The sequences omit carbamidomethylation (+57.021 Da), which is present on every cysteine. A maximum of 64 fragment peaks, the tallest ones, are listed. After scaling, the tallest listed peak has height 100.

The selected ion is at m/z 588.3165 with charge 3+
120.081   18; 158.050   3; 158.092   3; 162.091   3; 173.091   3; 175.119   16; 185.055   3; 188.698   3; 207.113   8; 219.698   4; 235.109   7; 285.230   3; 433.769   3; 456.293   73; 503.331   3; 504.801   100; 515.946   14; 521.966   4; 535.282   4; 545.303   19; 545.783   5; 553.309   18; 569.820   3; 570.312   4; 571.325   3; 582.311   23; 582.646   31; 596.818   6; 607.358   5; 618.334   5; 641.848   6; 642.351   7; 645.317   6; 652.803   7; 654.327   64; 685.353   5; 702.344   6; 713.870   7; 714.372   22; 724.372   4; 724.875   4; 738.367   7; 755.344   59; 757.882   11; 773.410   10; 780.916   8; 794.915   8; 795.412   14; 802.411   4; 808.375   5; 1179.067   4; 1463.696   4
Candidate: EAPRWDAPLRDPALR, strong, 90%
Modified residues: none; Formula: C78H123N25O22; Calculated mass: 1761.9275 Da; Precursor mass error: +0.1 ppm; Share of listed intensity explained: 68%; Backbone bonds with an ion: 6 of 14; Residues whose order the peaks leave open: A2-D6, A7-R10, P12-A13
Fragment matches: 175.12: y1 +R, 456.29: y4 +PAL, 571.33: y5 +D, 504.80: y9^2, 545.30: y14^3, 755.34: b6, 596.82: b10^2, 654.33: b11^2 +D, 738.37: b13^2 +PA, 794.92: b14^2 +L, 158.09: y1-NH3, 553.31: y5-H2O, 808.38: b7-H2O, 645.32: b11-H2O^2, 173.09: a2, 582.31: p-H2O^3, 582.65: p-NH3^3, 795.41: b14^2 13C

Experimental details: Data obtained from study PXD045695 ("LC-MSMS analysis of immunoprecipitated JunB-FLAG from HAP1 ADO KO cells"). Sampled organism(s): Homo sapiens. Conditions of this sample: strain: HAP1; material: cells; genotype: ADO knockout, transfected with JUNB-FLAG plasmid; health: chronic myelogenous leukemia derived cell line; treatment: non-targeting control siRNA; dose: 25 nM siRNA; medium: IMDM; extract: JUNB-FLAG immunoprecipitation (Flag-Trap), Arg-C digest. MS instrument: Orbitrap Eclipse | fragmentation: HCD.